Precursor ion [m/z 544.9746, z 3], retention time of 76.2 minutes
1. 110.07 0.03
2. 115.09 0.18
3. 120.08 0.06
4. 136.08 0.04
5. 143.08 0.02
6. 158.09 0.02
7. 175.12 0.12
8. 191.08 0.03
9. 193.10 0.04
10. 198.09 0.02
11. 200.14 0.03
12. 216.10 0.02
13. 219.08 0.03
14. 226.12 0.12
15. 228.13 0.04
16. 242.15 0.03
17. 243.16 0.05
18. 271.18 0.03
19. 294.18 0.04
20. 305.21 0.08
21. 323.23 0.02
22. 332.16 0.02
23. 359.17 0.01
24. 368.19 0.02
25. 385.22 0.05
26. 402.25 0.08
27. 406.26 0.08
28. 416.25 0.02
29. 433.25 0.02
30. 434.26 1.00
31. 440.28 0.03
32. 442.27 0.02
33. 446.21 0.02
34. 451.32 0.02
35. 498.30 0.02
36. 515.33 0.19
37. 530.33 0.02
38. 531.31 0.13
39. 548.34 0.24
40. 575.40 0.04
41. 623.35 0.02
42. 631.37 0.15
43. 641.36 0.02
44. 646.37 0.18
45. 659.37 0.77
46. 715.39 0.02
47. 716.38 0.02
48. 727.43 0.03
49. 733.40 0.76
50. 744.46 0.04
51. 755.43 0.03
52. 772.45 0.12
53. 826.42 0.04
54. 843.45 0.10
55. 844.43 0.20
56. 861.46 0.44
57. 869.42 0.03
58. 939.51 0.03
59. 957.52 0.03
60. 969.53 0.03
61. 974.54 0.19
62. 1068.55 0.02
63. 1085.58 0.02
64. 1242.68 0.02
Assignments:
175.12  y1
402.25  y3
515.33  y4
646.37  y5
733.40  y6
861.46  y7
974.54  y8
434.26  b1
531.31  b2
659.37  b3
772.45  b4
158.09  y1-NH3
271.18  y2-NH3
385.22  y3-NH3
498.30  y4-NH3
715.39  y6-H2O
716.38  y6-NH3
843.45  y7-H2O
844.43  y7-NH3
957.52  y8-NH3
1085.58  y9-NH3
641.36  b3-H2O
755.43  b4-NH3
969.53  b6-H2O
406.26  a1
631.37  a3
744.46  a4
191.08  SM-CO internal
198.09  QS-H2O internal
200.14  LN-CO internal
216.10  QS internal
219.08  SM internal
226.12  PQ internal
228.13  LN internal
242.15  QL internal
332.16  SML internal
359.17  MLN internal
446.21  SMLN internal
305.21  cleaved tag
Candidate: (tmtpro)-EPQLQSMLNLR
ID confidence: 0.99
Runners-up: nothing close
Monoisotopic mass: 1631.8990 Da
Explained intensity: 83%
Bond coverage: 9 of 10
From protein: Protein TANC1 (Tanc1, Q6F6B3)

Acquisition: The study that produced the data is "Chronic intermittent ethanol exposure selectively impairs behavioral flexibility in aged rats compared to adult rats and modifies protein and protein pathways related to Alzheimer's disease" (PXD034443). This one is from Rattus norvegicus. Sample details: material: hippocampus; time: aged (70 weeks old at start); tmt mix: ethanol gavage and water gavage rats; fraction: 6. The proteins underwent trypsin digestion. Instrument of acquisition: Q Exactive HF.